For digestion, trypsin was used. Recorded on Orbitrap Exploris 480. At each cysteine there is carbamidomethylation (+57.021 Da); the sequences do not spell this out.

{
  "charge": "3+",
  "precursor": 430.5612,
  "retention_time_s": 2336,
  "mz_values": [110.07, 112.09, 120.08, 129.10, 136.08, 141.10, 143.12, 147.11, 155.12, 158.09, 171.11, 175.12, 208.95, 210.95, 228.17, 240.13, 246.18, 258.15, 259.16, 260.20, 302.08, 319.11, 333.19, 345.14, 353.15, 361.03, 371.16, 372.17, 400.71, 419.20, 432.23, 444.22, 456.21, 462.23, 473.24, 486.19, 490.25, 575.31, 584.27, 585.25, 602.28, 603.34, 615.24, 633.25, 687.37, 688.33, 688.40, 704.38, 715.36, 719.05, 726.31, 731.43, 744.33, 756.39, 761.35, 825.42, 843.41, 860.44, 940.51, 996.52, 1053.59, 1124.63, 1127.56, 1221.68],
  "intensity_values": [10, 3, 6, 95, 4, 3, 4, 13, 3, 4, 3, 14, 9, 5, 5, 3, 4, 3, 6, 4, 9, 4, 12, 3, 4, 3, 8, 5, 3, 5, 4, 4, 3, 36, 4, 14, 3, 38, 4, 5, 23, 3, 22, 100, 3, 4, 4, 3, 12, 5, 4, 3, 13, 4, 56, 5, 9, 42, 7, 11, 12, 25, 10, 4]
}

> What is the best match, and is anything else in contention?
KESQEIIESAR
Chance of being right: 99%

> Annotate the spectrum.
{"175.12": "y1", "333.19": "y3", "462.23": "y4", "575.31": "y5", "688.40": "y6", "258.15": "b2", "473.24": "b4", "602.28": "b5", "715.36": "b6", "158.09": "y1-NH3", "444.22": "y4-H2O", "400.71": "y7-NH3^2", "240.13": "b2-H2O", "456.21": "b4-NH3", "584.27": "b5-H2O", "585.25": "b5-NH3", "687.37": "a6", "345.14": "ESQ internal", "112.09": "imm(R-NH3)"}

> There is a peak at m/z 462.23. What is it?
The ion y4 accounts for m/z 462.23: the last 4 residues (ESAR), charge 1+.

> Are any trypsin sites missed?
It contains 1, located after K1.